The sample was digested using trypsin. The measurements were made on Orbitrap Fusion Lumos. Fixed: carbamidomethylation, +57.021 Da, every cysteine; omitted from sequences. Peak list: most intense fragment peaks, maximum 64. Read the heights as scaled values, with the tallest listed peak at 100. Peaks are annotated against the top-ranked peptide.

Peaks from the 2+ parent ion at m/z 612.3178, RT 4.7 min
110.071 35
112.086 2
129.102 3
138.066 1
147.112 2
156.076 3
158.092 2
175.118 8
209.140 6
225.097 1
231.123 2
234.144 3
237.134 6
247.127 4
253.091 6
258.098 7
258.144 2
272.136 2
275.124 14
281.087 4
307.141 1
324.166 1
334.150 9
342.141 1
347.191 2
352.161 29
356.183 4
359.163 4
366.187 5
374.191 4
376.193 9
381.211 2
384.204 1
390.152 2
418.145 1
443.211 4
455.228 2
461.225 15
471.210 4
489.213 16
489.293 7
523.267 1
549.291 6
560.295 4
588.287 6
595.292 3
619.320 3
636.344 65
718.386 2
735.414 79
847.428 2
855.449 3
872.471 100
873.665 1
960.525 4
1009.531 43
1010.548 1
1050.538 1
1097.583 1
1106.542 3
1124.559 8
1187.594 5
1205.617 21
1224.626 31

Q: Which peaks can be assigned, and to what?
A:
175.118  y1
376.193  y3
636.344  y5
735.414  y6
872.471  y7
1009.531  y8
1124.559  y9
352.161  b3
588.287  b5
158.092  y1-NH3
272.136  y2-NH3
359.163  y3-NH3
619.320  y5-NH3
718.386  y6-NH3
855.449  y7-NH3
1106.542  y9-H2O
334.150  b3-H2O
471.210  b4-H2O
324.166  a3
560.295  a5
209.140  internal-HV-CO
225.097  internal-DH-CO
237.134  internal-HV
253.091  internal-DH
275.124  internal-HH
374.191  internal-HHV
384.204  internal-HVF
390.152  internal-DHH
110.071  imm H
112.086  imm R-NH3

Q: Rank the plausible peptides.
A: {"VDHHVFISNR": "99%"}

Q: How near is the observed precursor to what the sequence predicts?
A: The calculated m/z equals 612.3176; accordingly, the error equals +0.3 ppm.

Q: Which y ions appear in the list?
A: y1, y3, y5, y6, y7, y8 and y9.

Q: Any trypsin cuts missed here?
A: No.

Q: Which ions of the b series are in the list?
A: b3 and b5.